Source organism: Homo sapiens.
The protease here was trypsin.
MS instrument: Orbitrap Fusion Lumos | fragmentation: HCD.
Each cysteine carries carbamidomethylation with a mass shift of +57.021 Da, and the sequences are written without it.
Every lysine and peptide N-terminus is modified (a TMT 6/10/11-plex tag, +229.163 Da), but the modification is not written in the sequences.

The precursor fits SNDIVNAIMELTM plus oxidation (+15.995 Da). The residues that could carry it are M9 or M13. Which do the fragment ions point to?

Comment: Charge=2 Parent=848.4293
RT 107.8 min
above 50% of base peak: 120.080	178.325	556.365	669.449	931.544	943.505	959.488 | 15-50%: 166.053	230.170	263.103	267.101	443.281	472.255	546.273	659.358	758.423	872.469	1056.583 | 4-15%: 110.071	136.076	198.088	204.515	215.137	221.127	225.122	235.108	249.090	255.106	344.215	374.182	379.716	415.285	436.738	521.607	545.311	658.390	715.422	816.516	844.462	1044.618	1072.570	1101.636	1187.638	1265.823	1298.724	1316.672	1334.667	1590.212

The location is M13: SNDIVNAIMELTM(+15.99). y1 at 166.053, y2 at 267.101 and b9 at 1187.638: consistent with M13, not with M9.

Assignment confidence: 0.98
Peak assignments:
| m/z | ion |
|---|---|
| 943.505 | b7 |
| 659.358 | b4 |
| 546.273 | b3 |
| 872.469 | b6 |
| 267.101 | y2 |
| 230.170 | tag ion |
| 758.423 | b5 |
| 1056.583 | b8 |
| 166.053 | y1 |
| 1187.638 | b9 |
| 1316.672 | b10 |
| 249.090 | y2-H2O |